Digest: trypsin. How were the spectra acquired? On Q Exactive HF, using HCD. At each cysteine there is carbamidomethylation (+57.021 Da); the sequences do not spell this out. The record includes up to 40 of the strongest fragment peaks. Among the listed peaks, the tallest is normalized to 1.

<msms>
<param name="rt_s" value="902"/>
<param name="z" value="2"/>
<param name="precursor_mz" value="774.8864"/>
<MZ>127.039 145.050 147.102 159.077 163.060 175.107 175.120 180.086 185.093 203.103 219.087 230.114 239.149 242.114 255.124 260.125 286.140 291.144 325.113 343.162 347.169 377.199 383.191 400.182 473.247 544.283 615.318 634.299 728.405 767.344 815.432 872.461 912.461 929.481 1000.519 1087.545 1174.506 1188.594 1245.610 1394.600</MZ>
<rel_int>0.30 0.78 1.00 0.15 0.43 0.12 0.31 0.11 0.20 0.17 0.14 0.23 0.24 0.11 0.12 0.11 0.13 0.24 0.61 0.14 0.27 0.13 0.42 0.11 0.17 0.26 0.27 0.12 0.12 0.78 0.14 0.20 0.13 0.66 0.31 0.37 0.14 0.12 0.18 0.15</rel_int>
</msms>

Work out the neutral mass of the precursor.
Evaluating 2 × (m/z − 1.00728) gives 1547.758 Da.

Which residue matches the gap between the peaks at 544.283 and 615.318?
Observed difference: 71.035. Matching residue: alanine (A). Residue mass: 71.037.

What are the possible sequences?
TTTGTSAGGSLAASRPN
Assignment confidence: 99%
Not ruled out: nothing close

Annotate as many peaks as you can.
175.107 [a2] | 185.093 [b2-H2O] | 203.103 [b2] | 230.114 [y2] | 242.114 [int TTG-H2O] | 260.125 [int TTG] | 286.140 [b3-H2O] | 343.162 [b4-H2O] | 473.247 [y4] | 544.283 [y5] | 615.318 [y6] | 728.405 [y7] | 815.432 [y8] | 872.461 [y9] | 912.461 [y10-NH3] | 929.481 [y10] | 1000.519 [y11] | 1087.545 [y12] | 1188.594 [y13] | 1245.610 [y14]

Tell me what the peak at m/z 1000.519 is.
Ion y11 is the peak at m/z 1000.519: the last 11 residues (AGGSLAASRPN), charge 1+.

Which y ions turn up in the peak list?
y2, y4, y5, y6, y7, y8, y9, y10, y11, y12, y13 and y14.

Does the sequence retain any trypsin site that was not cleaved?
Zero missed sites.

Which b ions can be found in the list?
b2.